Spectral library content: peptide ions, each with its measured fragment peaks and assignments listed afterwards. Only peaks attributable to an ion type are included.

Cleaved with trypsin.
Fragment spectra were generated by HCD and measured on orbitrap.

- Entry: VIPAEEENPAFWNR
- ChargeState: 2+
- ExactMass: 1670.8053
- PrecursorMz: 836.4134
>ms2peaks
102.055|5.4 "immonium E",120.081|3.5 "immonium F",141.103|55.6 "internal PA-CO",159.092|4.2 "immonium W",169.098|66.5 "internal PA",173.093|4.8 "internal AE-CO",175.120|16.5 "y1",185.166|53.3 "a2",201.088|9.5 "internal AE",212.104|3.3 "internal NP",
213.161|13.1 "b2",241.083|5.9 "internal EE-H2O",259.094|6.8 "internal EE",272.137|6.0 "y2-NH3",289.163|13.3 "y2",298.141|57.1 "internal PAE",330.130|5.0 "internal AEE",373.139|4.1 "internal EEN",388.138|4.6 "internal EEE",427.184|26.6 "internal PAEE",
458.218|3.1 "y3-NH3",475.243|17.6 "y3",556.229|22.2 "internal PAEEE",622.313|18.2 "y4",670.271|13.5 "internal PAEEEN",693.349|10.8 "y5",730.336|8.5 "y12²⁺",773.376|7.5 "y6-NH3",790.403|100.0 "y6",887.423|5.5 "y7-NH3",
904.447|45.6 "y7",1033.488|31.1 "y8",1144.518|5.0 "y9-H2O",1145.521|5.0 "y9-H2O isotope",1162.533|38.6 "y9",1273.558|5.1 "y10-H2O",1274.554|5.2 "y10-NH3",1291.576|45.9 "y10",1362.613|53.0 "y11",1459.667|58.9 "y12"
Estimated probability: 99%

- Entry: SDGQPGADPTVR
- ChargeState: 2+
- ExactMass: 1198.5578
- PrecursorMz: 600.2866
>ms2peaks
101.071|14.8 "immonium Q",129.066|4.3 "internal GA",155.082|5.2 "internal PG",158.093|3.0 "y1-NH3",173.056|2.9 "internal DG",175.072|15.6 "a2",175.120|14.0 "y1",186.088|11.4 "internal GQ",203.067|46.6 "b2",226.119|3.7 "internal QP",
242.078|2.6 "b3-H2O",244.093|2.2 "internal GAD",257.161|3.1 "y2-NH3",260.089|13.2 "b3",274.189|1.8 "y2",301.115|3.6 "internal DGQ",341.147|11.5 "internal PGAD",360.152|2.0 "a4",370.137|3.4 "b4-H2O",388.148|4.5 "b4",
406.718|16.4 "y8²⁺",455.264|5.9 "y4-NH3",461.743|2.2 "y9-H2O²⁺",472.289|89.1 "y4",587.317|6.3 "y5",658.355|4.4 "y6",715.376|21.7 "y7",794.418|1.7 "y8-H2O",795.404|6.0 "y8-NH3",812.429|100.0 "y8"
Estimated probability: 99%

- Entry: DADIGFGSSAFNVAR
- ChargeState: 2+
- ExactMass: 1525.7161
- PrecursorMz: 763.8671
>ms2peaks
120.081|59.2 "immonium F",159.077|30.1 "a2",171.114|6.0 "internal IG",175.120|41.4 "y1",177.103|7.7 "internal GF-CO",187.072|47.8 "b2",201.125|37.8 "internal DI-CO",205.098|6.3 "internal GF",229.119|7.6 "internal DI",246.157|5.7 "y2",
262.120|7.9 "internal FN",286.140|5.4 "internal DIG",302.100|68.2 "b3",606.340|6.9 "y5",677.378|8.1 "y6",851.442|14.5 "y8",908.463|69.8 "y9",1055.533|32.4 "y10",1095.530|5.9 "y11-NH3",1112.555|100.0 "y11"
Estimated probability: 99%

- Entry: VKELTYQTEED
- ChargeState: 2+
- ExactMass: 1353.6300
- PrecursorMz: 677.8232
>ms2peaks
101.071|25.0 "immonium Q",102.055|60.4 "immonium E",134.045|52.3 "y1",136.076|63.5 "immonium Y",228.171|21.4 "b2",245.078|100.0 "y2-H2O",263.088|19.5 "y2",326.172|8.0 "internal ELT-H2O",339.203|7.1 "b3-H2O",342.131|5.8 "internal TEE-H2O",
344.183|8.6 "internal ELT",357.214|19.9 "b3",360.141|8.2 "internal TEE",371.231|6.1 "internal KEL",374.119|7.5 "y3-H2O",375.168|6.7 "internal TYQ-H2O",393.178|14.2 "internal TYQ",442.305|4.8 "a4",470.298|8.7 "b4",472.281|5.5 "internal KELT",
482.264|7.1 "b8²⁺",553.334|8.0 "b5-H2O",571.346|12.3 "b5",603.229|5.3 "y5-H2O",716.401|8.0 "b6-H2O",734.409|11.6 "b6",862.471|8.5 "b7",945.511|6.8 "b8-H2O"
Estimated probability: 99%